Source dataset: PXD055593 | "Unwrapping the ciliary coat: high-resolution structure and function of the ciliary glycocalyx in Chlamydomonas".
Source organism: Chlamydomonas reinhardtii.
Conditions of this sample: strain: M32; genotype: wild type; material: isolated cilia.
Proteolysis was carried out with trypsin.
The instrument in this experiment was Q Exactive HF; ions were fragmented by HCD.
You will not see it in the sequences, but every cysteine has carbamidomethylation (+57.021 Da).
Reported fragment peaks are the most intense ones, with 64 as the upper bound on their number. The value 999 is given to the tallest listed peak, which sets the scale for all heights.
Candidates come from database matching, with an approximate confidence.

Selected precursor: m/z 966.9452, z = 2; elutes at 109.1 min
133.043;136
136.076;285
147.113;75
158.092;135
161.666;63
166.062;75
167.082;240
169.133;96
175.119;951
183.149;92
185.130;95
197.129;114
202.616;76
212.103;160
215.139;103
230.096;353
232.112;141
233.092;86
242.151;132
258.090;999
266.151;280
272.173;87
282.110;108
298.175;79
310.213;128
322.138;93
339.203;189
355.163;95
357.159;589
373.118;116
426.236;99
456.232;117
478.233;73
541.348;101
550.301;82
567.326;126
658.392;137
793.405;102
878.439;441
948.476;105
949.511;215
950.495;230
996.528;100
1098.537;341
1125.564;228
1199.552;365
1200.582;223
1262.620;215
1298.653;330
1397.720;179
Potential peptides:
1. YDPCVVTGYPIQSYDR, highly likely
Modifications: only the fixed ones
Theoretical neutral mass: 1931.8724 Da
Share of listed intensity explained: 43%
Bonds covered: 6 of 15
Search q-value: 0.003
Protein: Intraflagellar transport protein 172 (IFT172, Q5DM57)
Protein positions: 1702-1717
Neutral mass: 1931.876 Da
Order not shown by the fragments: Y1-C4, G8-Y9, P10-D15
Labelled peaks:
* 175.119 = y1 +R
* 878.439 = y7
* 1098.537 = y9 +GY
* 1199.552 = y10 +T
* 1298.653 = y11 +V
* 1397.720 = y12 +V
* 158.092 = y1-NH3
* 339.203 = internal-PIQ
* 357.159 = internal-PCV
* 373.118 = internal-DPC
* 426.236 = internal-PIQS
* 456.232 = internal-PCVV
* 133.043 = imm. C(cam)
* 136.076 = imm. Y